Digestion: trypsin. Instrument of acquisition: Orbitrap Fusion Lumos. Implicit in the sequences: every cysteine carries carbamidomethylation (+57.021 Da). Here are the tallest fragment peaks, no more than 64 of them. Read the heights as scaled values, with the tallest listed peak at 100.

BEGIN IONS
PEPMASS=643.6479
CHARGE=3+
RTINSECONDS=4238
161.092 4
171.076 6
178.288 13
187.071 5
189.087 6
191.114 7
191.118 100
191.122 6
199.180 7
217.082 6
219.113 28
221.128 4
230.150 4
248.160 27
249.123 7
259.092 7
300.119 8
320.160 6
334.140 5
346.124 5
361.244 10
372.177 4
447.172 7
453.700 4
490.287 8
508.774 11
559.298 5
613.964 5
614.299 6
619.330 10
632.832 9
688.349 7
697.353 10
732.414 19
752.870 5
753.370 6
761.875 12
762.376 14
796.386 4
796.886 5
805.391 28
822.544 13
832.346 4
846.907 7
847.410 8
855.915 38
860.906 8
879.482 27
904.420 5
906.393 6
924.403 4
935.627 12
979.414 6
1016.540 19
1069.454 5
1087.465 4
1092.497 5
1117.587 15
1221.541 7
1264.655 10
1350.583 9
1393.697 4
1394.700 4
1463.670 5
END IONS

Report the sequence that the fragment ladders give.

Neutral mass 1927.922 Da (precursor m/z 643.6479, 3+).

Here is the y series, read from the C-terminus and starting from water plus a proton (19.018):
y2 248.160: +229.142 = maybe K + T; order not shown
y3 361.244: +113.084 = L/I
y4 490.287: +129.043 = E
y5 619.330: +129.043 = E
y6 732.414: +113.084 = L/I
y7 879.482: +147.068 = F
y8 1016.540: +137.058 = H
y9 1117.587: +101.047 = T
y10 1264.655: +147.068 = F
y11 1393.697: +129.042 = E
From the last y ion to the whole peptide (MH+): 535.23 = a gap, left open

Reading the b ions from the N-terminus, with a proton (1.007) as the start:
b2 219.113: +218.106 = maybe A + F; order not shown
b3 320.160: +101.047 = T

Given the precursor mass, the b ion at 320.160 and the y ion at 1393.697 break bonds that are 216.08 apart: maybe D + T, or E + S; order not shown

Combined: {218.106}T{216.08}EFTHFLEEL{229.142}. These steps give only the mass of each gap. L stands for leucine or isoleucine, which have the same mass.

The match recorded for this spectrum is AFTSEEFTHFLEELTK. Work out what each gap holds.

218.106: AF, 218.106 by calculation
216.08: SE, 216.075 by calculation
229.142: TK, 229.143 by calculation
Total: 1927.920 Da calculated, 1927.922 Da from the precursor.

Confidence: almost certain, 99%
Explained peaks: 248.160 -> y2 +TK | 361.244 -> y3 +L | 490.287 -> y4 +E | 619.330 -> y5 +E | 732.414 -> y6 +L | 879.482 -> y7 +F | 1016.540 -> y8 +H | 508.774 -> y8++ | 1117.587 -> y9 +T | 559.298 -> y9++ | 1264.655 -> y10 +F | 632.832 -> y10++ | 1393.697 -> y11 +E | 697.353 -> y11++ | 761.875 -> y12++ +E | 805.391 -> y13++ +S | 855.915 -> y14++ +T | 219.113 -> b2 +AF | 320.160 -> b3 +T | 230.150 -> y2-H2O | 688.349 -> y11-H2O++ | 752.870 -> y12-H2O++ | 796.386 -> y13-H2O++ | 846.907 -> y14-H2O++ | 191.118 -> a2 | 161.092 -> int TS-CO | 171.076 -> int TS-H2O | 189.087 -> int TS | 217.082 -> int SE | 221.128 -> int FT-CO | 249.123 -> int FT | 259.092 -> int EE | 346.124 -> int SEE | 372.177 -> int LEE | 447.172 -> int TSEE | 753.370 -> y12-H2O++ isotope | 762.376 -> y12++ isotope | 796.886 -> y13-H2O++ isotope | 847.410 -> y14-H2O++ isotope | 1394.700 -> y11 isotope